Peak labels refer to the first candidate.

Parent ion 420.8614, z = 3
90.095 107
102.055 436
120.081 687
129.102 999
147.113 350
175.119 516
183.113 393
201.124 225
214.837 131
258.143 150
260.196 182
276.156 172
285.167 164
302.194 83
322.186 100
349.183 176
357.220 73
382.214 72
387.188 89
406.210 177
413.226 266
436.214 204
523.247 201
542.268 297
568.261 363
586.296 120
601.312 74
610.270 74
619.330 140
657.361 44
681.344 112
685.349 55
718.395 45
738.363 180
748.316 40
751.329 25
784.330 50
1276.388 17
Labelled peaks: a1 (102.055); imm F (120.081); y1 (175.119); a2 (201.124); y3 (349.183); y4 (436.214); y5 (523.247); y6 (610.270)
Sequence: EVFTSSSSSSSR (0.99)
Modifications: none | Formula: C50H81N15O23 | Calculated monoisotopic mass: 1259.5630 Da | Matched intensity: 33% | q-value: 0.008 | From protein: Keratin, type I cytoskeletal 16 (KRT16, P08779) | Protein positions: 442-453 | Measured neutral mass: 1259.562 Da | Residues the ladder does not order: E1-S6

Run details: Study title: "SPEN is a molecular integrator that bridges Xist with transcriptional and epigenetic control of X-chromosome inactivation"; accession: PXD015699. Sample: Mus musculus. The study asks how the Xist-binding protein SPEN mediates gene silencing during X-chromosome loss of activity in mouse embryos and embryonic stem cells. Proteomics after GFP-trap pull-down from nuclear extracts was used to identify protein partners of SPEN's SPOC domain. Sample conditions: material: nuclear extract; extract: GFP-trap immunoprecipitate. The peptides come from proteins digested with trypsin. Measured on Q Exactive HF-X (HCD).